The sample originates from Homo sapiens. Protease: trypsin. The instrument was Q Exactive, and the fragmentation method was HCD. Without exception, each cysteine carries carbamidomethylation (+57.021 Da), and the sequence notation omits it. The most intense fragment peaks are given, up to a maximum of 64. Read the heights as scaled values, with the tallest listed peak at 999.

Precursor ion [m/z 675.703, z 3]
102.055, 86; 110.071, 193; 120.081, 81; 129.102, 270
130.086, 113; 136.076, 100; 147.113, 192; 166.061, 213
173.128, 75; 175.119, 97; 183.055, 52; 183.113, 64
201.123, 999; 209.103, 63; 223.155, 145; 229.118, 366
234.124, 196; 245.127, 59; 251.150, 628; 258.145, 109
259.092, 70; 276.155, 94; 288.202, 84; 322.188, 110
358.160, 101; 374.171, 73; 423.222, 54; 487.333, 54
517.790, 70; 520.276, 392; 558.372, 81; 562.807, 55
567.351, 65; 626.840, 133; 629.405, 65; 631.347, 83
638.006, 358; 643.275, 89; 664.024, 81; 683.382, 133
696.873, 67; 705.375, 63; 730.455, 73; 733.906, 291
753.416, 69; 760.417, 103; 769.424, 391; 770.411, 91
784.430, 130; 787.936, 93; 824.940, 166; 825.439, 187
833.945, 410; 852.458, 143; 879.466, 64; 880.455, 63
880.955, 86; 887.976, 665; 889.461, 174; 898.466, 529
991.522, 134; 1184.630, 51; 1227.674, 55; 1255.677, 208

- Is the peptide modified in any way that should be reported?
  Nope.

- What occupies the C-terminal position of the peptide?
  That is lysine (K).

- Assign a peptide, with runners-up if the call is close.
  LHAEAIKRDPNLFPFEK - 98%

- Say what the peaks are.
  102.055,imm. E
110.071,imm. H
120.081,imm. F
129.102,y1-H2O
130.086,y1-NH3
147.113,y1
223.155,a2
251.150,b2
258.145,y2-H2O
276.155,y2
322.188,b3
374.171,internal PFE
423.222,y3
517.790,b9 2+
520.276,y4
638.006,y16 3+
753.416,b13 2+
787.936,y13 2+
852.458,y14 2+
879.466,y15-NH3 2+
887.976,y15 2+
991.522,y8